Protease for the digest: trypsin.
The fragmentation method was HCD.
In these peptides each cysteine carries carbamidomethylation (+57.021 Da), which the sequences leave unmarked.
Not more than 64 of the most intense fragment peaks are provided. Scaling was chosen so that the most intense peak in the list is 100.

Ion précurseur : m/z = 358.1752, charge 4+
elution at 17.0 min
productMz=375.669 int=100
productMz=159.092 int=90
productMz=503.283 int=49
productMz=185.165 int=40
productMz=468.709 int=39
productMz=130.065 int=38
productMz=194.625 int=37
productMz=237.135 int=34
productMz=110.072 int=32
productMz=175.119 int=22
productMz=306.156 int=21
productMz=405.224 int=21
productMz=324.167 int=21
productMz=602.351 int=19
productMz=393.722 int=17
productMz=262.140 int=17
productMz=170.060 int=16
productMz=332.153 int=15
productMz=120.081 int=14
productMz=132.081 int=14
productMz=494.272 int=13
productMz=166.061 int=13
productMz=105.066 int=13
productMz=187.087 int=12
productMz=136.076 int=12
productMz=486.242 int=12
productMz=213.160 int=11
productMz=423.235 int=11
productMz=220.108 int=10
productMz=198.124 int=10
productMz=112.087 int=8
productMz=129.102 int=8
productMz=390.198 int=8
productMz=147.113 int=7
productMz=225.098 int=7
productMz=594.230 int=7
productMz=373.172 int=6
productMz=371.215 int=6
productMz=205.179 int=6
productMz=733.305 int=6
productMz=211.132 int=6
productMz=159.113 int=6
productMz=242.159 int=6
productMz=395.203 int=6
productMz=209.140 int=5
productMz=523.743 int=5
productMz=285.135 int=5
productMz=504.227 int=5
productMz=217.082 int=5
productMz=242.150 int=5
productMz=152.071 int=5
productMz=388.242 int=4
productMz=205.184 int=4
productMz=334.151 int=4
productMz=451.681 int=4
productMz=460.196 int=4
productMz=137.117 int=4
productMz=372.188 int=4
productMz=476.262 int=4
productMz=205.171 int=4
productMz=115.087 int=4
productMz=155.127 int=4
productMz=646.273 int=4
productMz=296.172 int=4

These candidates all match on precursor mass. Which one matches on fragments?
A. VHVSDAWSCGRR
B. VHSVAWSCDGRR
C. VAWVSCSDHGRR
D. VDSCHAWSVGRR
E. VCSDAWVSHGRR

Choice B (VHSVAWSCDGRR). Totals of matched b and y ions: 6 for A, 11 for B, 3 for C, 3 for D and 3 for E.

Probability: 99%
Peak annotations: 110.072 [imm. H] | 112.087 [imm. R-NH3] | 159.092 [imm. W] | 175.119 [y1] | 194.625 [y3 2+] | 209.140 [a2] | 225.098 [int(HS)] | 237.135 [b2] | 296.172 [a3] | 306.156 [b3-H2O] | 324.167 [b3] | 332.153 [y5 2+] | 371.215 [y3-NH3] | 375.669 [y6 2+] | 388.242 [y3] | 395.203 [int(HSVA)] | 405.224 [b4-H2O] | 423.235 [b4] | 460.196 [y7-NH3 2+] | 468.709 [y7 2+] | 476.262 [b5-H2O] | 486.242 [y4-NH3] | 494.272 [b5] | 504.227 [y8 2+] | 646.273 [y5-NH3] | 733.305 [y6-NH3]